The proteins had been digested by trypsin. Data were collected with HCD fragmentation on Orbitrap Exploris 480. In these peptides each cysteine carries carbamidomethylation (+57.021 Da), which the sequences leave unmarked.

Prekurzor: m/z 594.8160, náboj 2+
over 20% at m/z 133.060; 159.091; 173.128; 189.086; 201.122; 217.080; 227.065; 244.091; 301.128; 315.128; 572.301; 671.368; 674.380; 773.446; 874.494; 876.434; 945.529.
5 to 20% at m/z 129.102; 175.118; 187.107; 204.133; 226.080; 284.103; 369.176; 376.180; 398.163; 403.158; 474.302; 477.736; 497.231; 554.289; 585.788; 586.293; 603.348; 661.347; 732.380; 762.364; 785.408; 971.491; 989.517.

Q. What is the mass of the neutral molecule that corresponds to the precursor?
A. Mass (neutral) 1187.617 Da, computed as (m/z − 1.00728) × 2.

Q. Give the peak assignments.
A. 244.091: b2 | 674.380: y6 | 945.529: y9 | 874.494: y8 | 773.446: y7 | 173.128: internal TV-CO | 201.122: internal TV | 315.128: b3 | 227.065: b2-NH3 | 603.348: y5 | 398.163: b4-H2O | 474.302: y4 | 175.118: y1 | 226.080: b2-H2O | 497.231: b5-H2O

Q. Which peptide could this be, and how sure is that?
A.
1) DQATVAEVISR (secure)

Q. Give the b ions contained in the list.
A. b2 and b3.

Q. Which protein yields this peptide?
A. CAP-G condensin subunit (capg-2, Q20818), residues 754 to 764.

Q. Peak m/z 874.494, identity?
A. The signal at m/z 874.494 is annotated y8: the last 8 residues (TVAEVISR), charge 1+.

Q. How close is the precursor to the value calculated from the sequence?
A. Calc. m/z 594.8146, error +2.4 ppm.